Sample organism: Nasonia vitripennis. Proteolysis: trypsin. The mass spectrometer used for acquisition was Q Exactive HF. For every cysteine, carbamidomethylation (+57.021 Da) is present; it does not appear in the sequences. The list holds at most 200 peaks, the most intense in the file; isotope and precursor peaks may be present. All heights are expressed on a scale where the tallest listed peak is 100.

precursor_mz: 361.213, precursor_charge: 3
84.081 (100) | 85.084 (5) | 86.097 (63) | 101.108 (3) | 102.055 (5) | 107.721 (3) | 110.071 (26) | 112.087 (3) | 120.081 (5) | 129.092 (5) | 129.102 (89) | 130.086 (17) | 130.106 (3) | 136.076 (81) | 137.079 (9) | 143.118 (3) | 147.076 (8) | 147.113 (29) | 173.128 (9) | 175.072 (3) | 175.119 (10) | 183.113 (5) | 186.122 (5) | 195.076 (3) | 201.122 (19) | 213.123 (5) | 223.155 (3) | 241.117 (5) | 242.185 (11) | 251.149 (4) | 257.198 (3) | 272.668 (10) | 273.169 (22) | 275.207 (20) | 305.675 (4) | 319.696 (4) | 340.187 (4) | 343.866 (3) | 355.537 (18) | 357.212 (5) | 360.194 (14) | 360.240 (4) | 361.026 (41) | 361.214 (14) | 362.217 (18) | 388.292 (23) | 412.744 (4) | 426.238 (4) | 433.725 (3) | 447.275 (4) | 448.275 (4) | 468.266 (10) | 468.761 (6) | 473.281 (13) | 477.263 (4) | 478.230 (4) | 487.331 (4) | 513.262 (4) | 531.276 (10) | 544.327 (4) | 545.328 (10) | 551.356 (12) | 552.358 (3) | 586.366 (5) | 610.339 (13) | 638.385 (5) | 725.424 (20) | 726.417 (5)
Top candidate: KEVSSYIKK, 99%
Mods: none
Monoisotopic mass: 1080.6179 Da
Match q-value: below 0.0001
Observed mass: 1080.617 Da
Order not fixed by the main ion series: none
Labelled peaks: y(1) = 147.113, y(2) = 275.207, y(3) = 388.292, y(4) = 551.356, y(5) = 638.385, y(5)^2 = 319.696, y(6) = 725.424, y(7)^2 = 412.744, y(8)^2 = 477.263, b(3) = 357.212, b(5) = 531.276, b(8)^2 = 468.266, y(1)-H2O = 129.102, y(1)-NH3 = 130.086, y(2)-H2O = 257.198, y(8)-NH3^2 = 468.761, b(2)-NH3 = 241.117, b(3)-NH3 = 340.187, b(4)-H2O = 426.238, b(5)-H2O = 513.262, a(1) = 101.108, prec-NH3^3 = 355.537, prec^3 = 361.214, int(SS-CO) = 147.076, int(SS) = 175.072, int(IK) = 242.185, imm(K-NH3) = 84.081, imm(L/I) = 86.097, imm(E) = 102.055, imm(Y) = 136.076, imm(K-NH3) iso1 = 85.084, y(1)-H2O iso1 = 130.106, imm(Y) iso1 = 137.079, y(4) iso1 = 552.358